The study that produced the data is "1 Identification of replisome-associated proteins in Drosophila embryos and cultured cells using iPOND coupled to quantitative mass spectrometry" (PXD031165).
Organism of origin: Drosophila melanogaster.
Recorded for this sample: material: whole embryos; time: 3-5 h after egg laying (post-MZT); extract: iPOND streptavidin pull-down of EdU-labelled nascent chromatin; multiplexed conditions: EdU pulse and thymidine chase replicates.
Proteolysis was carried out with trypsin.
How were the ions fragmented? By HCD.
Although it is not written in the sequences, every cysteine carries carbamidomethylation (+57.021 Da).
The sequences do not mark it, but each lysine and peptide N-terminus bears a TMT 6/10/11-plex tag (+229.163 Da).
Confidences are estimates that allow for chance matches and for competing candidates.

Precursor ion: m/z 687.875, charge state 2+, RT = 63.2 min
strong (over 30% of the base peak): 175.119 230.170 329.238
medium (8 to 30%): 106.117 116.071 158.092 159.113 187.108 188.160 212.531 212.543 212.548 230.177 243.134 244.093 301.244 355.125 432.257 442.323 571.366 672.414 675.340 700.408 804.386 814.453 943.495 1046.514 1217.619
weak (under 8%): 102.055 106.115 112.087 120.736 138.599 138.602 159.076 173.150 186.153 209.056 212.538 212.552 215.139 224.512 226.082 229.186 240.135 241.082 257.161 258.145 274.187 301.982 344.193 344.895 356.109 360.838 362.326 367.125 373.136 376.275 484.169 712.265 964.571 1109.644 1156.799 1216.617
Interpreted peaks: y1+ 175.119, y2+ 274.187, y4+ 432.257, y6+ 675.340, y7+ 804.386, y9+ 1046.514, b1+ 329.238, b2+ 442.323, b3+ 571.366, b4+ 700.408, b5+ 814.453, b6+ 943.495, y1-NH3+ 158.092, y2-NH3+ 257.161, y3-NH3+ 344.193, a1+ 301.244, a4+ 672.414, int. ASV-H2O 240.135, int. ASV 258.145, int. EEN-H2O 355.125, int. EEN 373.136, imm(E) 102.055, imm(R-NH3) 112.087, intact tag 230.170
Assignment: VLEENEASVR
Estimated confidence: 99%
Mods: only the fixed ones
Elemental formula: C55[13C]4H100N15[15N]O21
Explained intensity: 59%
Bond coverage: 8 of 9
Measured neutral mass: 1373.735 Da